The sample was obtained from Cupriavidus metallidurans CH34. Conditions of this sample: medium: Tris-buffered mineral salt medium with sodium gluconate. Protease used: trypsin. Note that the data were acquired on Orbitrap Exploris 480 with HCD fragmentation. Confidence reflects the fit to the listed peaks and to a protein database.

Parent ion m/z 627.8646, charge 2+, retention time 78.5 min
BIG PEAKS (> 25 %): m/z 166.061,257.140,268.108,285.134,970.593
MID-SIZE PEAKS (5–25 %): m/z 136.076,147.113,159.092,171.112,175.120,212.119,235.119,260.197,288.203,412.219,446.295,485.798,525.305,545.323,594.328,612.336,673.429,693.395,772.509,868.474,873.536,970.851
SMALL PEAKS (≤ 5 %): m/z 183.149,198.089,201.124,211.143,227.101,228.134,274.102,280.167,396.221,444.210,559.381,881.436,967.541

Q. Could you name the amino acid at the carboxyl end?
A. K (lysine).

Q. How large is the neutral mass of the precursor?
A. With 1.00728 as the proton mass, (m/z − 1.00728) × 2 = 1253.715 Da.

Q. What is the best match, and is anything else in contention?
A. FHPTVNLSVLK
Match probability: 0.99

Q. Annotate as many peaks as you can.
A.
mz,ion
147.11,y1+
201.12,internal TV
228.13,internal NL
235.12,internal HP
257.14,a2+
260.20,y2+
285.13,b2+
412.22,internal PTVN
446.30,y4+
485.80,y9++
525.31,internal PTVNL
545.32,y10-H2O++
559.38,y5+
612.34,internal PTVNLS
673.43,y6+
873.54,y8+
970.59,y9+

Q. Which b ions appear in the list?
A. b2.

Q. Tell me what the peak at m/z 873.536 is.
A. mz=873.536; ion=y8+; description=the last 8 residues (TVNLSVLK), charge 1+

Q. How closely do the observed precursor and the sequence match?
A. The m/z calculates to 627.8639, so the error is +1.1 ppm.